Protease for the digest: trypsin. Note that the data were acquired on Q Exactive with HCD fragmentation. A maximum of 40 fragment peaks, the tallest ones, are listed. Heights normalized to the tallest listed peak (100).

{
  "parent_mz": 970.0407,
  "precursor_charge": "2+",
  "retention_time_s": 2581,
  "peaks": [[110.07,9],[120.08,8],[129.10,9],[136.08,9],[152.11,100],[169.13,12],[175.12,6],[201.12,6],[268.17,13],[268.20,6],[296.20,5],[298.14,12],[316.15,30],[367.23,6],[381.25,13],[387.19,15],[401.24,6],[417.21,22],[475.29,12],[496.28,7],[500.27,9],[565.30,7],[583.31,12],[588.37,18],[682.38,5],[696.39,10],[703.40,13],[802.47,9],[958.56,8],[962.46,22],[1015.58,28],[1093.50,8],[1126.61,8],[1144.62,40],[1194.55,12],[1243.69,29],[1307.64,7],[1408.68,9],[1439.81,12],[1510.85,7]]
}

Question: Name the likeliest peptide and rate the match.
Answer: LSDLAK[+68.0262]VEGGVVDLNTLK (99%)

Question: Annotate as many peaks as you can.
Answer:
129.10	y1-H2O
201.12	b2
268.17	int AK[+68.0262]
268.20	int K[+68.0262]V-CO
296.20	int K[+68.0262]V
298.14	b3-H2O
316.15	b3
367.23	int AK[+68.0262]V
381.25	int LAK[+68.0262]
387.19	int SDLA
475.29	y4
496.28	int DLAK[+68.0262]
500.27	b5
588.37	y5
696.39	b6
703.40	y6
802.47	y7
958.56	y9
1015.58	y10
1126.61	y11-H2O
1144.62	y11
1243.69	y12
1439.81	y13
1510.85	y14